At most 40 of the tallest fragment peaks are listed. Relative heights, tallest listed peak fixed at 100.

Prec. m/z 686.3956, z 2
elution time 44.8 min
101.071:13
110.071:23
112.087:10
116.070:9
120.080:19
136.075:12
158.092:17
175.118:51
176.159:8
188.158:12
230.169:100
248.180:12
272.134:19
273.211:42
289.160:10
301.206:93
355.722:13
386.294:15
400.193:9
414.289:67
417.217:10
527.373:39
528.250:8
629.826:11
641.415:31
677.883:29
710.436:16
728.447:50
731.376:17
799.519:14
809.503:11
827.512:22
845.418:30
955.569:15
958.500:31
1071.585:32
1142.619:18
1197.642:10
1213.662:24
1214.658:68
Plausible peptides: {"(+229.16)-ALINSVQQNR": "99%"}
PTMs: a TMT 6/10/11-plex tag on the N-terminus
Formula: C55[13C]4H103N18[15N]O18
Calculated mass: 1370.7833 Da
Precursor mass error: -4.8 ppm
Share of listed intensity explained: 77%
Bonds covered: 9 of 9
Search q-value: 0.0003
Source protein: Non-structural maintenance of chromosomes element 4 (Nsmce4a, G3XA30)
Protein positions: 88-97
Observed mass: 1370.777 Da
Stretches of unproven order: none
Annotation: 175.118 -> y1+, 289.160 -> y2+, 417.217 -> y3+, 731.376 -> y6+, 845.418 -> y7+, 958.500 -> y8+, 1071.585 -> y9+, 301.206 -> b1+, 414.289 -> b2+, 527.373 -> b3+, 641.415 -> b4+, 728.447 -> b5+, 827.512 -> b6+, 955.569 -> b7+, 158.092 -> y1-NH3+, 272.134 -> y2-NH3+, 400.193 -> y3-NH3+, 528.250 -> y4-NH3+, 710.436 -> b5-H2O+, 809.503 -> b6-H2O+, 273.211 -> a1+, 386.294 -> a2+, 799.519 -> a6+, 677.883 -> precursor-NH3++, 101.071 -> imm. Q, 112.087 -> imm. R-NH3, 230.169 -> intact tag

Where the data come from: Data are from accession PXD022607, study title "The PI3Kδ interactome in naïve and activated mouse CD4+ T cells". Biological source: Mus musculus. Sample details: material: CD4+ T cell blasts; extract: streptavidin affinity purification; mixed: p110δ-AviTag vs control pull-down, unstimulated vs TCR-stimulated. Protease used: trypsin. Instrument: Q Exactive Plus, HCD.